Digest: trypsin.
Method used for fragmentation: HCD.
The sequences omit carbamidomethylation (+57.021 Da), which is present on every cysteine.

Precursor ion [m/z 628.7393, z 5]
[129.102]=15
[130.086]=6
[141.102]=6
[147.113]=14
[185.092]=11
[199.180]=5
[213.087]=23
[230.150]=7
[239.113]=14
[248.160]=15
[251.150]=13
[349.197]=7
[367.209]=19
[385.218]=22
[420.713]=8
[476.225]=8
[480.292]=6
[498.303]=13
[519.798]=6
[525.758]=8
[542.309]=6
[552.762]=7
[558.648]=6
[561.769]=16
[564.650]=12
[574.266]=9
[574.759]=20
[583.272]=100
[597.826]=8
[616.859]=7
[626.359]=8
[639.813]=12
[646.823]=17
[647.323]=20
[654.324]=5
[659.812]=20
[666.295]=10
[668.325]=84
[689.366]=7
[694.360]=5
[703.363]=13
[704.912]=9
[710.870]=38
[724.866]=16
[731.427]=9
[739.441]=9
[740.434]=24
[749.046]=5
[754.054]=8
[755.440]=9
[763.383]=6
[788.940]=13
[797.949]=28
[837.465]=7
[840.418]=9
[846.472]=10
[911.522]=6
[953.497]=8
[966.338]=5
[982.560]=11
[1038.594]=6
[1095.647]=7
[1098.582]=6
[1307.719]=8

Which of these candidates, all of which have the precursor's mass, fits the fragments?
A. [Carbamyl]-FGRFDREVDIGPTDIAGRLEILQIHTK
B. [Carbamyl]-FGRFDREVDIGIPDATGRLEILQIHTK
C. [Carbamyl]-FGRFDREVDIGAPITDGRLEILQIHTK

B, which is [Carbamyl]-FGRFDREVDIGIPDATGRLEILQIHTK.

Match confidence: 0.99
Ions assigned: y1 = 147.113; y2 = 248.160; y3 = 385.218; y4 = 498.303; y5 = 626.359; y6 = 739.441; y12^2 = 704.912; y13^2 = 740.434; y14^2 = 797.949; y15^2 = 846.472; y15^3 = 564.650; b5 = 666.295; b7^2 = 476.225; b8^2 = 525.758; b9^2 = 583.272; b10^2 = 639.813; b11^2 = 668.325; b12^2 = 724.866; b20^3 = 763.383; y1-H2O = 129.102; y1-NH3 = 130.086; y2-H2O = 230.150; y3-H2O = 367.209; y4-H2O = 480.292; y13-H2O^2 = 731.427; y14-H2O^2 = 788.940; y15-H2O^2 = 837.465; b9-H2O^2 = 574.266; b9-NH3^2 = 574.759; b11-NH3^2 = 659.812; int. PD-CO = 185.092; int. PD = 213.087; int. HT = 239.113; int. IH = 251.150